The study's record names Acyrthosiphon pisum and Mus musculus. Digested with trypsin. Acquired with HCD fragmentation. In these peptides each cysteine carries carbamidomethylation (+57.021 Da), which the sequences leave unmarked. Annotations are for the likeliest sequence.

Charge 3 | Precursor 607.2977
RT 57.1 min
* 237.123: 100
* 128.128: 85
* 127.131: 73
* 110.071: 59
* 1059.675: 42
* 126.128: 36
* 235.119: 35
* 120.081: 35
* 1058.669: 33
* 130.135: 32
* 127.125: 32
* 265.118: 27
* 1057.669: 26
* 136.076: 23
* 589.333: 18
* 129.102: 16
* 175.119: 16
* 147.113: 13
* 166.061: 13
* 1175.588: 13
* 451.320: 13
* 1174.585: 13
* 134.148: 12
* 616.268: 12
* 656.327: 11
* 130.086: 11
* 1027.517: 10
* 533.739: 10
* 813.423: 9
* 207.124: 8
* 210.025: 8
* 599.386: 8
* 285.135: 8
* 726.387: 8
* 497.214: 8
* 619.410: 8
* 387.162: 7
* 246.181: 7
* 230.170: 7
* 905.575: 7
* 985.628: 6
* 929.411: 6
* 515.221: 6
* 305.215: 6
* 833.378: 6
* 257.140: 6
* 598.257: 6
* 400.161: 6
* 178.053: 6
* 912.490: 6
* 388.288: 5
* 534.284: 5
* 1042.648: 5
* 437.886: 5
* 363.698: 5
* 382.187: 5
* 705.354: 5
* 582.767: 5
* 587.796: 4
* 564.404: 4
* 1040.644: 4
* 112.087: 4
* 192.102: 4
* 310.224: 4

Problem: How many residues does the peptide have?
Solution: The peptide is 16 residues long.

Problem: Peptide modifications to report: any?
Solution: No.

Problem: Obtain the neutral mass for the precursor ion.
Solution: The value is 1818.871 Da, the product of (m/z − 1.00728) and 3.

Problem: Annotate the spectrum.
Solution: y1 = 147.113; y2 = 246.181; y6 = 589.333; y7 = 726.387; y7²⁺ = 363.698; y8 = 813.423; y9 = 912.490; y10 = 1027.517; y11 = 1174.585; y11²⁺ = 587.796; y12²⁺ = 656.327; b2 = 265.118; y1-H2O = 129.102; y1-NH3 = 130.086; a2 = 237.123; internal FPH = 382.187; internal HFD = 400.161; internal PHFD = 497.214; H immonium = 110.071; F immonium = 120.081; Y immonium = 136.076; y11 13C = 1175.588

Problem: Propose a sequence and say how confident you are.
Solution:
- TYFPHFDVSHGSAQVK | firm

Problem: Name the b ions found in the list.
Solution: b2.

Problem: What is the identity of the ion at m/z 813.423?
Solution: The peak at m/z 813.423 is the ion y8, which here means the last 8 residues (SHGSAQVK), charge 1+.

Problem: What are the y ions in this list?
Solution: y1, y2, y6, y7, y8, y9, y10, y11 and y12.